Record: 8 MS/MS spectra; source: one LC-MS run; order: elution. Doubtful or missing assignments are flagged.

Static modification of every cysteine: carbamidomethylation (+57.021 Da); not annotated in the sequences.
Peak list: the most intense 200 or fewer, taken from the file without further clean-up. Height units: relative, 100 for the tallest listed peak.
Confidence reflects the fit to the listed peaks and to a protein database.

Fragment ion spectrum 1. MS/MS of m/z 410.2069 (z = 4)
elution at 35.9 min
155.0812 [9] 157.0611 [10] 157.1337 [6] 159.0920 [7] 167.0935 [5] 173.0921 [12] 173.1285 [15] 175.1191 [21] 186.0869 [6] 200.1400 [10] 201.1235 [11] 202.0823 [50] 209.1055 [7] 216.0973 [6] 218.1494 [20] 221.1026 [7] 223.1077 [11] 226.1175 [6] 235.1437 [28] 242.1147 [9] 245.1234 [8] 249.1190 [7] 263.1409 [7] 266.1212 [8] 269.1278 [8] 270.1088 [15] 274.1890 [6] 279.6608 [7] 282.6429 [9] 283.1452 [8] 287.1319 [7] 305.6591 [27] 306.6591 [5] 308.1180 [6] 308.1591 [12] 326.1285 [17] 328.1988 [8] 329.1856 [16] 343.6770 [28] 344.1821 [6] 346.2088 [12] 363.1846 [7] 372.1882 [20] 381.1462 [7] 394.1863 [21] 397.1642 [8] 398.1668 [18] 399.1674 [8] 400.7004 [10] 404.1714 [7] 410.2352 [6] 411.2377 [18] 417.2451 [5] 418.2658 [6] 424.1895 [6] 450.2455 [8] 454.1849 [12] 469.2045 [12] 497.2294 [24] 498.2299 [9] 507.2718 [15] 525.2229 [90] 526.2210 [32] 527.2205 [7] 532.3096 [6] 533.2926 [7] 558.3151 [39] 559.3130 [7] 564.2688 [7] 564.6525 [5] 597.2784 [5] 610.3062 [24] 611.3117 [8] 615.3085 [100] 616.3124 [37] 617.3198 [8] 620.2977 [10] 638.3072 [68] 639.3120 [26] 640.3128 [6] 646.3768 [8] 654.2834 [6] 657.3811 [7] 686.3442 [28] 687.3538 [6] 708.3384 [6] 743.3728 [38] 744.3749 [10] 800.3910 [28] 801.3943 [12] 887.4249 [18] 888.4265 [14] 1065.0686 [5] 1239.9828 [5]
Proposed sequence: MGHAGALISGGADT[Dehydrated]AQAK, tentative, 55%; MGHAGALISGGAD[Dehydrated]TAQAK, speculative, 35%
The peaks do not settle the modification site.
What each peak is, assuming the first: y2 (218.1494) | y3 (346.2088) | y4 (417.2451) | y6 (615.3085) | y6^2 (308.1591) | y7 (686.3442) | y7^2 (343.6770) | y8 (743.3728) | y8^2 (372.1882) | y9 (800.3910) | y9^2 (400.7004) | y10 (887.4249) | b3 (326.1285) | b4 (397.1642) | b5 (454.1849) | b6 (525.2229) | b7 (638.3072) | y2-H2O (200.1400) | y2-NH3 (201.1235) | y3-H2O (328.1988) | y3-NH3 (329.1856) | y8-H2O^2 (363.1846) | b3-H2O (308.1180) | b7-H2O (620.2977) | a6 (497.2294) | int T[Dehydrated]A (155.0812) | int GGA (186.0869) | int SGG (202.0823) | int HA (209.1055) | int ADT[Dehydrated] (270.1088) | int DT[Dehydrated]AQ (398.1668) | y7^2+i (344.1821) | int DT[Dehydrated]AQ+i (399.1674) | a6+i (498.2299) | y6+i (616.3124) | y6+2i (617.3198) | b7+i (639.3120) | b7+2i (640.3128) | y7+i (687.3538) | y8+i (744.3749) | y9+i (801.3943) | y10+i (888.4265)

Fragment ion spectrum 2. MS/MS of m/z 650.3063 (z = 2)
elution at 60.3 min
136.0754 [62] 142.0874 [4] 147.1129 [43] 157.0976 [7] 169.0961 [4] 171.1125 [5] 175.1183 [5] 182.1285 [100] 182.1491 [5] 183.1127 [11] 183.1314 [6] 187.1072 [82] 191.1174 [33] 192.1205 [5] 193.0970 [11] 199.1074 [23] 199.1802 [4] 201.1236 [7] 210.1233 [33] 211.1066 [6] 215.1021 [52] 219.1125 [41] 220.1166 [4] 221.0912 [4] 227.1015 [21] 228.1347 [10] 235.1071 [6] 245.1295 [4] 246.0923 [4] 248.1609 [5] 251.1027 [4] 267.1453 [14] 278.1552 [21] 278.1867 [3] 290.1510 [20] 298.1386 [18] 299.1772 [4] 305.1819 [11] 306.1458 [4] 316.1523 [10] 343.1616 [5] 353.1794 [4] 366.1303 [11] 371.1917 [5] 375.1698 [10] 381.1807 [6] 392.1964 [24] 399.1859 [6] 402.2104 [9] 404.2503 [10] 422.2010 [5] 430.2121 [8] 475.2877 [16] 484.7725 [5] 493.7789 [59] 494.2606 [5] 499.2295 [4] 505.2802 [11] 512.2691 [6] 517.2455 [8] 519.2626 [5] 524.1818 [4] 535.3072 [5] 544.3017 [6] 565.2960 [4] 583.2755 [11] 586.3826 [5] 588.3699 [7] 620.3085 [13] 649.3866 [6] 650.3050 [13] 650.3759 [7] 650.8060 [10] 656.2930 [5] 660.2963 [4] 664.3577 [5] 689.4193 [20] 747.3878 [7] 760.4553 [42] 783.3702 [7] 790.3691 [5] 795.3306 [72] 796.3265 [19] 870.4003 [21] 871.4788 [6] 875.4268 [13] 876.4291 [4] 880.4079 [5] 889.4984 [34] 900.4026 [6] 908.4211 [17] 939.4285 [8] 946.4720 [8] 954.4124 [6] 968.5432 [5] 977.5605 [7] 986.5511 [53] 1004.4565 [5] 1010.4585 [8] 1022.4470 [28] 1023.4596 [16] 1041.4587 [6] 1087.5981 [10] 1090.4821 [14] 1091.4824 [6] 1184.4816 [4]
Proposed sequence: no reliable match

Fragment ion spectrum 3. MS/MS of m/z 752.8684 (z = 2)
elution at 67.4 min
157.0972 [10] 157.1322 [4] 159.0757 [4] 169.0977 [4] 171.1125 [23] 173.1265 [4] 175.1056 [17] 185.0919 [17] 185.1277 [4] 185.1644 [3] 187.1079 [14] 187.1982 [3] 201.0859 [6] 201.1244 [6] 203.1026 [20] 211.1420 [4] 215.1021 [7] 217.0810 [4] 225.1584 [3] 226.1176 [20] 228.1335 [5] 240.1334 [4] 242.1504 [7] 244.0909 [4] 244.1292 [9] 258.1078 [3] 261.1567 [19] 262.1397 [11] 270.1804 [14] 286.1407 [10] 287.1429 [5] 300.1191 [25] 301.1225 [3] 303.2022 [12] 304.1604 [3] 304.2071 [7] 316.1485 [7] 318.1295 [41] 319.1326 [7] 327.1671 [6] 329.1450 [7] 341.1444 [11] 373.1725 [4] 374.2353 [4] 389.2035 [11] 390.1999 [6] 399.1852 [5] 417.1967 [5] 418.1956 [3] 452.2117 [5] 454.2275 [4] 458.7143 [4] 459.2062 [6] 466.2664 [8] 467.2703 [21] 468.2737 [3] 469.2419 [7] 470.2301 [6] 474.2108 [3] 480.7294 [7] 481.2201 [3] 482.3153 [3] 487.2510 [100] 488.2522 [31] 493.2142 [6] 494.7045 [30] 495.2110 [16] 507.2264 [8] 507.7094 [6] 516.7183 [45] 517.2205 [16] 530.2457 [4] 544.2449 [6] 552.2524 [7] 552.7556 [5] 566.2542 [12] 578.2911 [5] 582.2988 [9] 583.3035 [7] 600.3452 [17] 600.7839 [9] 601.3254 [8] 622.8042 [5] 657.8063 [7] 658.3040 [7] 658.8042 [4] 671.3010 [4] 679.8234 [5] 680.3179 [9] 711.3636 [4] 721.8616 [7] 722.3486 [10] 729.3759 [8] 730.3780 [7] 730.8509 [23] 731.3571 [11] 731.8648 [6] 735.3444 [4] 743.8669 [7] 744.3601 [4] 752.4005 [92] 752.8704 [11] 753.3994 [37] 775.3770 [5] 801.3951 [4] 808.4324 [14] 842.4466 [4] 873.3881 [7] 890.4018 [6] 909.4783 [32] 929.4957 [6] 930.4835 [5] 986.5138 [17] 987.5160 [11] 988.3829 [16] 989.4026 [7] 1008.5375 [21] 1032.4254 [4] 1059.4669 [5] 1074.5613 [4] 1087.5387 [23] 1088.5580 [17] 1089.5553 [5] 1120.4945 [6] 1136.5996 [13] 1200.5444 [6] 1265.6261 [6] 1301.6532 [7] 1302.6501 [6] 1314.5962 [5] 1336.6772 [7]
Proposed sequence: TTDVTGSIELPQDK selected as M+1, tentative, 50%
What each peak is: y2 (262.1397) | y3 (390.1999) | y4 (487.2510) | y6 (729.3759) | y8 (929.4957) | y9 (986.5138) | y12 (1301.6532) | b2 (203.1026) | b3 (318.1295) | b4 (417.1967) | b8 (775.3770) | y2-H2O (244.1292) | y3-NH3 (373.1725) | y4-H2O (469.2419) | y4-NH3 (470.2301) | y6-H2O (711.3636) | b2-H2O (185.0919) | b3-H2O (300.1191) | b4-H2O (399.1852) | a2 (175.1056) | a4 (389.2035) | parent-NH3^2 (743.8669) | int TDV (316.1485) | int PQD (341.1444) | int LPQD (454.2275) | b3-H2O+i (301.1225) | b3+i (319.1326) | y4+i (488.2522) | y6+i (730.3780) | y9+i (987.5160) | y12+i (1302.6501)

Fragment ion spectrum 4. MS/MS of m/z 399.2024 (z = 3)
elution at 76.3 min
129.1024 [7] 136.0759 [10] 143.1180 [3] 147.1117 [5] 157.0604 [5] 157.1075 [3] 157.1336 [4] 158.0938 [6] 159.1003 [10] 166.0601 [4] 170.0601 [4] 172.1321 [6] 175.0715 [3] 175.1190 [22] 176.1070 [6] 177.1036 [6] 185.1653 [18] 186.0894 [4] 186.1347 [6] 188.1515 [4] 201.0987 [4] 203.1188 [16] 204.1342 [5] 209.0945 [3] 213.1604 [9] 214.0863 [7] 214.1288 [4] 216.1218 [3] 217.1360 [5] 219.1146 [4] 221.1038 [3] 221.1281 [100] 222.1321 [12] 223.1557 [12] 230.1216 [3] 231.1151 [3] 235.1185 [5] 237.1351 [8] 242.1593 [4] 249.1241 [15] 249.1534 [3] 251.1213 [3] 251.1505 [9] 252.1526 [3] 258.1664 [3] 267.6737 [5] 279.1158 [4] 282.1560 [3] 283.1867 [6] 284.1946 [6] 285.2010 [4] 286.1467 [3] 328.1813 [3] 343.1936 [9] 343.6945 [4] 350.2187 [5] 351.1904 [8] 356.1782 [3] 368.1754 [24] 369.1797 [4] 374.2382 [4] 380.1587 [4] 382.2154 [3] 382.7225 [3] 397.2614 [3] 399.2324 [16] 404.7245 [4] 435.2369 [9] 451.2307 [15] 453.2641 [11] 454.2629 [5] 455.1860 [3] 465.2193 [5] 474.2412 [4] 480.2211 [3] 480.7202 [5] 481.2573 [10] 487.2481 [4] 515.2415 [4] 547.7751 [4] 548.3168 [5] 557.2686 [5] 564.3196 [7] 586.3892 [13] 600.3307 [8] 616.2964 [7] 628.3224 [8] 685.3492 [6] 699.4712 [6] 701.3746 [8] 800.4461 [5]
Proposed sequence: TFM[Oxidation]VHIP[Oxidation]YR, tentative, 50%; TFM[Oxidation]VH[Oxidation]IPYR, speculative, 25%
The peaks do not settle the modification site.
What each peak is, assuming the first: y1 (175.1190) | y3 (451.2307) | y4 (564.3196) | y5 (701.3746) | y5^2 (351.1904) | y6 (800.4461) | y7^2 (474.2412) | y8^2 (547.7751) | b2 (249.1241) | y1-H2O (157.1075) | y1-NH3 (158.0938) | b2-H2O (231.1151) | a2 (221.1281) | int VHI (350.2187) | Imm-Y (136.0759) | a2+i (222.1321)

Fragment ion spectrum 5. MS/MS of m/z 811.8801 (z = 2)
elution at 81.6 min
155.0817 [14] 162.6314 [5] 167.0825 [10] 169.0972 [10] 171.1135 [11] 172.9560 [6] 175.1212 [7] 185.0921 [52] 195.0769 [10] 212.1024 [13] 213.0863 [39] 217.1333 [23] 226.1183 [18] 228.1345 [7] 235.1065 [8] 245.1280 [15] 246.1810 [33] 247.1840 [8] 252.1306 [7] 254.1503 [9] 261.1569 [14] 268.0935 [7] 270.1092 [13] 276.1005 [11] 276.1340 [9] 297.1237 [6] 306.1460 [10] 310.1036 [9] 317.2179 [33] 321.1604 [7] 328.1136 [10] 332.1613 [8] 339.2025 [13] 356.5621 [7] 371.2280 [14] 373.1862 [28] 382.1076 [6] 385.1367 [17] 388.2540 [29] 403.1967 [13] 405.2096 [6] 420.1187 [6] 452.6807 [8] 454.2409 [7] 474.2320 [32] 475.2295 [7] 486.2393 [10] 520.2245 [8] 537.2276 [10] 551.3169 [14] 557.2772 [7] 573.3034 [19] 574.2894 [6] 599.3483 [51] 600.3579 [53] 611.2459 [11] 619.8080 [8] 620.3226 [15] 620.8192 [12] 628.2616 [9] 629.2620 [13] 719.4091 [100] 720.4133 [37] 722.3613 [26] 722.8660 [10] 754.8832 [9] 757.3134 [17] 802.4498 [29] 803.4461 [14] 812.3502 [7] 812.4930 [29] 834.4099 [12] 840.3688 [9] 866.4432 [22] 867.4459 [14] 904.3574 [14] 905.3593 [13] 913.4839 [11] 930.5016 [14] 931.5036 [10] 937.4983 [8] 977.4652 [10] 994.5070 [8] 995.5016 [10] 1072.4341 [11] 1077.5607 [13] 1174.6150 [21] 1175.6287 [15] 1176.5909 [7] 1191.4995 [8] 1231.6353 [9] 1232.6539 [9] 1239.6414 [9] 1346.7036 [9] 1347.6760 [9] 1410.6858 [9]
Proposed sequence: DPN[Deamidated]GPFQM[Oxidation]PAYAAVK, firm, 99%
What each peak is: y2 (246.1810) | y3 (317.2179) | y4 (388.2540) | y5 (551.3169) | y7 (719.4091) | y8 (866.4432) | y9 (994.5070) | y11^2 (619.8080) | y13 (1410.6858) | b2 (213.0863) | b3 (328.1136) | b4 (385.1367) | b6 (629.2620) | b7 (757.3134) | b8 (904.3574) | b10 (1072.4341) | y4-NH3 (371.2280) | y8-CH4SO (802.4498) | y9-CH4SO (930.5016) | y9-NH3 (977.4652) | b2-H2O (195.0769) | b3-H2O (310.1036) | b6-H2O (611.2459) | a2 (185.0921) | int PN[Deamidated]G (270.1092) | int AYA (306.1460) | int PAY (332.1613) | int PFQ (373.1862) | int PAYA (403.1967) | int YAAV (405.2096) | int PAYAA (474.2320) | int PFQM[Oxidation] (520.2245) | int PAYAAV (573.3034) | y2+i (247.1840) | y7+i (720.4133) | y8-CH4SO+i (803.4461) | y8+i (867.4459) | b8+i (905.3593) | y9-CH4SO+i (931.5036) | y9+i (995.5016)

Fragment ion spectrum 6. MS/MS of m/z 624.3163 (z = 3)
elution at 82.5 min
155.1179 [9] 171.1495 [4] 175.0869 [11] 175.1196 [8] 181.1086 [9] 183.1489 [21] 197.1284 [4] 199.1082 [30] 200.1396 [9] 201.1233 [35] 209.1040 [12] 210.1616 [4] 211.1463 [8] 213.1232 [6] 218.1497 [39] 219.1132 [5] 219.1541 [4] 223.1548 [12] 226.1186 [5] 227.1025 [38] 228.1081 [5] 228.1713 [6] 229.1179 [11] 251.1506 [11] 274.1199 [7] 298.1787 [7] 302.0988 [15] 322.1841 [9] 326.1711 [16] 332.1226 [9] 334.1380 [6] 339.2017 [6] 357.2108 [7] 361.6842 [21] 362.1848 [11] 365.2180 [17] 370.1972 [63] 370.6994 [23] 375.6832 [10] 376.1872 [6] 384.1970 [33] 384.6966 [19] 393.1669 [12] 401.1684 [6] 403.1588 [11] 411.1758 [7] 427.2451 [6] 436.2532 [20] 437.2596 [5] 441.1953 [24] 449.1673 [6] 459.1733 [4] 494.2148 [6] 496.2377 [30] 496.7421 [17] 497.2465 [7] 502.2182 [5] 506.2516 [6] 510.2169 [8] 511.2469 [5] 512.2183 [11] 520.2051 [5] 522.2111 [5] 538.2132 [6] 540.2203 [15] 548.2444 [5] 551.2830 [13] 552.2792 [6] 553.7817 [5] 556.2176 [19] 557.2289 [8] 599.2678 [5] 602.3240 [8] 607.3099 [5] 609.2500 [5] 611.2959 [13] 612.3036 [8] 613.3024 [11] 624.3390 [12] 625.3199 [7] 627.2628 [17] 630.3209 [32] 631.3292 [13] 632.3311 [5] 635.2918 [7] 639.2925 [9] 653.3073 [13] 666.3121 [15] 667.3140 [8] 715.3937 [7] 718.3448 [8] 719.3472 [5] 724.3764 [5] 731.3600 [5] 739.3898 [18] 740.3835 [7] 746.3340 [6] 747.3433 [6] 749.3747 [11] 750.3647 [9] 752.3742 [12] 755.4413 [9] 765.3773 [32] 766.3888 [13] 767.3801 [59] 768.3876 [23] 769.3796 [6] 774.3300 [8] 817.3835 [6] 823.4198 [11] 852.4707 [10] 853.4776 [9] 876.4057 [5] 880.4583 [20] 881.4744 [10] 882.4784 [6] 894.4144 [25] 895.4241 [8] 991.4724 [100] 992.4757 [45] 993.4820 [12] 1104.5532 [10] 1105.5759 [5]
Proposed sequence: KVEW[Oxidation]AHLPEVDDAFAK, fair, 75%
What each peak is: y2 (218.1497) | y3 (365.2180) | y4 (436.2532) | y5 (551.2830) | y6 (666.3121) | y7 (765.3773) | y8 (894.4144) | y9 (991.4724) | y9^2 (496.2377) | y10 (1104.5532) | b2 (228.1713) | b3 (357.2108) | b5 (630.3209) | b6 (767.3801) | b6^2 (384.1970) | b7 (880.4583) | b9^2 (553.7817) | b12^2 (718.3448) | y2-H2O (200.1396) | y2-NH3 (201.1233) | y8-H2O (876.4057) | b2-H2O (210.1616) | b2-NH3 (211.1463) | b3-H2O (339.2017) | b5-NH3 (613.3024) | b6-H2O (749.3747) | b6-NH3 (750.3647) | b6-NH3^2 (375.6832) | a5 (602.3240) | a6 (739.3898) | a7 (852.4707) | int AH-CO (181.1086) | int PE-CO (199.1082) | int AH (209.1040) | int AF (219.1132) | int HL-CO (223.1548) | int PE (227.1025) | int VE (229.1179) | int HL (251.1506) | int W[Oxidation]A (274.1199) | int DDA (302.0988) | int AHL (322.1841) | int PEV (326.1711) | int EW[Oxidation] (332.1226) | int DAF (334.1380) | int VDDA (401.1684) | int EW[Oxidation]A (403.1588) | int W[Oxidation]AH (411.1758) | int PEVD (441.1953) | int DDAF (449.1673) | int EVDD (459.1733) | int EW[Oxidation]AH (540.2203) | int PEVDDA (627.2628) | y2+i (219.1541) | int PE+i (228.1081) | b6-NH3^2+i (376.1872) | b6^2+i (384.6966) | y4+i (437.2596) | y9^2+i (496.7421) | y9^2+2i (497.2465) | b5+i (631.3292) | b5+2i (632.3311) | y6+i (667.3140) | b6+i (768.3876) | a7+i (853.4776) | y8+i (895.4241) | y9+i (992.4757) | y9+2i (993.4820)

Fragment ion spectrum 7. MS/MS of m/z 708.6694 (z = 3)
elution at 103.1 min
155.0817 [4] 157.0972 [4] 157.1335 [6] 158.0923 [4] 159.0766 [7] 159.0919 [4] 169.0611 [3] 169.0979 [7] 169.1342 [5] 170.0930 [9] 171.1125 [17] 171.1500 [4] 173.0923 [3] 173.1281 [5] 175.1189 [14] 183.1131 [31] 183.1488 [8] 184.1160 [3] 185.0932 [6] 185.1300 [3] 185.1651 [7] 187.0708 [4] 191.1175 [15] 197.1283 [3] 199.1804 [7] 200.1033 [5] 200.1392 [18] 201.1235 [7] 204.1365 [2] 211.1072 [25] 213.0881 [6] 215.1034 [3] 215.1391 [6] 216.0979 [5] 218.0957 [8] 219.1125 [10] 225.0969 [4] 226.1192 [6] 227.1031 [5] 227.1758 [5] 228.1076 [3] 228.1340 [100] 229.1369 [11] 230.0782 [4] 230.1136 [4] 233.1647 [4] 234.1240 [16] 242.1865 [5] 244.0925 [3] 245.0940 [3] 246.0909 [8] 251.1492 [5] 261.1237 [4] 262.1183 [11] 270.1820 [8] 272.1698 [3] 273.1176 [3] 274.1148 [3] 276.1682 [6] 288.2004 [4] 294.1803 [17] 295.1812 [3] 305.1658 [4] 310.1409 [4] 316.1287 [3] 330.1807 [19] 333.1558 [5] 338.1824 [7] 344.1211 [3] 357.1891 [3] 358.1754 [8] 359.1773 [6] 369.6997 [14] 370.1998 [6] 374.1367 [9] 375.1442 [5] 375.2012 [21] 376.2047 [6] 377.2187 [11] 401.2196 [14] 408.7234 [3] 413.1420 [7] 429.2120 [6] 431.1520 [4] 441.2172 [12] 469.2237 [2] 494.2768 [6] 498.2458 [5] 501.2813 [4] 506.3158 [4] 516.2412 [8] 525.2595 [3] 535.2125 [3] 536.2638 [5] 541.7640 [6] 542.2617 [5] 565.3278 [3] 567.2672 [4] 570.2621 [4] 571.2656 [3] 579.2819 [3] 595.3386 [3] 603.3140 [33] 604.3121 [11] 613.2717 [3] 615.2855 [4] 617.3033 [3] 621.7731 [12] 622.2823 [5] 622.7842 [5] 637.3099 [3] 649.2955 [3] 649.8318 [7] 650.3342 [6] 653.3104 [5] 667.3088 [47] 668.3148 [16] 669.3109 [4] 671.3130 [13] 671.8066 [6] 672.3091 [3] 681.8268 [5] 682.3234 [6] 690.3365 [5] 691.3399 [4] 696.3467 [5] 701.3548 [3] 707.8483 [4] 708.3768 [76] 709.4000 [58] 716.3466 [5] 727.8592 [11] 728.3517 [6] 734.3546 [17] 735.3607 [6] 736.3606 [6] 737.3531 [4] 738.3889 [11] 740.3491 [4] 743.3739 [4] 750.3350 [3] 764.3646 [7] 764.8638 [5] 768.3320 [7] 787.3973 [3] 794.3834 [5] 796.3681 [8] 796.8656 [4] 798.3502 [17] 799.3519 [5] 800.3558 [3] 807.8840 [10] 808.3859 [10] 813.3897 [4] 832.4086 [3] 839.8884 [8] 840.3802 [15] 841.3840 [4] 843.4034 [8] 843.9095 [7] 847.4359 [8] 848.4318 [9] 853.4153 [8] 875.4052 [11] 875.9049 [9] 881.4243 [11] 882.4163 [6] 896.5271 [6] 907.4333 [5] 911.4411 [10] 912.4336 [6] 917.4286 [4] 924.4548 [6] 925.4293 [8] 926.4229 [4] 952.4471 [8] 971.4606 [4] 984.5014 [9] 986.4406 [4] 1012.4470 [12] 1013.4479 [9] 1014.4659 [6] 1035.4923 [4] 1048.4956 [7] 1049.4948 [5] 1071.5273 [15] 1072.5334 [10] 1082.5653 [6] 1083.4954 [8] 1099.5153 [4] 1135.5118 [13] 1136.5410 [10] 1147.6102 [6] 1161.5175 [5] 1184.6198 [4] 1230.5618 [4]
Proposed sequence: LNFASGGN[Deamidated]GGISHLMPEM[Oxidation]FK, good, 90%
What each peak is: y2 (294.1803) | y3 (441.2172) | y4 (570.2621) | y5 (667.3088) | y6 (798.3502) | y7 (911.4411) | y8 (1048.4956) | y9 (1135.5118) | y11^2 (653.3104) | y12^2 (681.8268) | y15^2 (796.3681) | y16^2 (839.8884) | y17^2 (875.4052) | b2 (228.1340) | b3 (375.2012) | y2-H2O (276.1682) | y3-CH4SO (377.2187) | y5-CH4SO (603.3140) | y5-H2O (649.2955) | y6-CH4SO (734.3546) | y7-CH4SO (847.4359) | y8-CH4SO (984.5014) | y9-CH4SO (1071.5273) | y12-CH4SO^2 (649.8318) | y15-CH4SO^2 (764.3646) | y16-CH4SO^2 (807.8840) | y17-CH4SO^2 (843.4034) | b2-NH3 (211.1072) | b3-H2O (357.1891) | b3-NH3 (358.1754) | b4-NH3 (429.2120) | b5-NH3 (516.2412) | b11-H2O (971.4606) | a2 (200.1392) | int ASG (216.0979) | int GGN[Deamidated] (230.0782) | int ASGG (273.1176) | int NFA (333.1558) | int ISH (338.1824) | int PEM[Oxidation] (374.1367) | int SHLM (469.2237) | b2+i (229.1369) | y2+i (295.1812) | b3+i (376.2047) | y5-CH4SO+i (604.3121) | y12-CH4SO^2+i (650.3342) | y5+i (668.3148) | y12^2+i (682.3234) | y6-CH4SO+i (735.3607) | y15-CH4SO^2+i (764.8638) | y15^2+i (796.8656) | y6+i (799.3519) | y6+2i (800.3558) | y16-CH4SO^2+i (808.3859) | y17-CH4SO^2+i (843.9095) | y17^2+i (875.9049) | y8+i (1049.4948) | y9-CH4SO+i (1072.5334)

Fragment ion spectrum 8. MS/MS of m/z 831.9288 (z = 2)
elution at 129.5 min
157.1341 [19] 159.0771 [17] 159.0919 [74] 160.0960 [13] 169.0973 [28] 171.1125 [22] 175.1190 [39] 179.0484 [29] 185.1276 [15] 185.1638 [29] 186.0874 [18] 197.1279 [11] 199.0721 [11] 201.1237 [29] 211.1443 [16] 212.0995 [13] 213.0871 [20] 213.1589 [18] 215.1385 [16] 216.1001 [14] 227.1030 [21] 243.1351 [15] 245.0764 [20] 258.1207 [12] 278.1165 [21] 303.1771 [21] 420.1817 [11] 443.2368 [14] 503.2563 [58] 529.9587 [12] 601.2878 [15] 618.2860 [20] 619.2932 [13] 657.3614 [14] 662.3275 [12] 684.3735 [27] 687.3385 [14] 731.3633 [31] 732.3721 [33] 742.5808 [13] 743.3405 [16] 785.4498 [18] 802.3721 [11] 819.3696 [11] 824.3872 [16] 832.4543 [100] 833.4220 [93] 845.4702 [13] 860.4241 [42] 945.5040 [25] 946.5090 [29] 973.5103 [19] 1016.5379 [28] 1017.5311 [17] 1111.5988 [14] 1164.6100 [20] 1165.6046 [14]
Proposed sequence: LAWEFATILN[Deamidated]QEAR, firm, 98%
What each peak is: y1 (175.1190) | y4 (503.2563) | y5 (618.2860) | y6 (731.3633) | y8 (945.5040) | y9 (1016.5379) | b2 (185.1276) | a2 (157.1341) | Imm-W (159.0919) | Imm-W+i (160.0960) | y5+i (619.2932) | y8+i (946.5090)

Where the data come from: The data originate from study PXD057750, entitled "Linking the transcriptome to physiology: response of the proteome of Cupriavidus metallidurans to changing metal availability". The biological material was derived from Cupriavidus metallidurans CH34. Experimental condition: medium: Tris-buffered mineral salt medium with sodium gluconate. Proteins were subjected to digestion with trypsin. Fragment spectra were generated by HCD and measured on Orbitrap Exploris 480.